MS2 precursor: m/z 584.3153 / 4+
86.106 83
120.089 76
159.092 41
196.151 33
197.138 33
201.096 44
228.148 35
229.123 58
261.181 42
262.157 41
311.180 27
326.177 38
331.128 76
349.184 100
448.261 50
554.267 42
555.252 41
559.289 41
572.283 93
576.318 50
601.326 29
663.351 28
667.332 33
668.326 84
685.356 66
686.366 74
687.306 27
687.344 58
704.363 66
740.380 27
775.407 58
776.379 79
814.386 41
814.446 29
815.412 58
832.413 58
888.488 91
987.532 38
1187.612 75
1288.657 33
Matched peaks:
mz,ion
326.177,b3-NH3
554.267,b5-H2O
555.252,b5-NH3
667.332,b6-H2O
668.326,b6-NH3
685.356,b6
686.366,y13-H2O++
687.344,y6-NH3
704.363,y6
775.407,y7
832.413,b7
888.488,y8
987.532,y9
1187.612,y11
1288.657,y12
Ranking:
  QITDNIFLTTAEVIAQQVSDK, fairly confident, 90%
Modifications: none
Elemental formula: C102H168N26O36
Bonds covered: 8 of 20
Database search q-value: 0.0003
Protein: NADP-dependent malic enzyme (ME1, P48163)
Species: Homo sapiens
Observed mass: 2333.232 Da
Stretches of unproven order: Q1-I6, L8-T9, A11-E12, Q16-K21

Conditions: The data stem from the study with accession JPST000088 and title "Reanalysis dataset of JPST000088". Biological source: Homo sapiens. Raw data were re-searched with three search engines and a combined score under target-decoy FDR control. Runs are repeated analyses of the same fibroblast line, with no experimental groups. Enzymatic digestion was performed using trypsin. The mass spectrometer used for acquisition was TripleTOF 5600.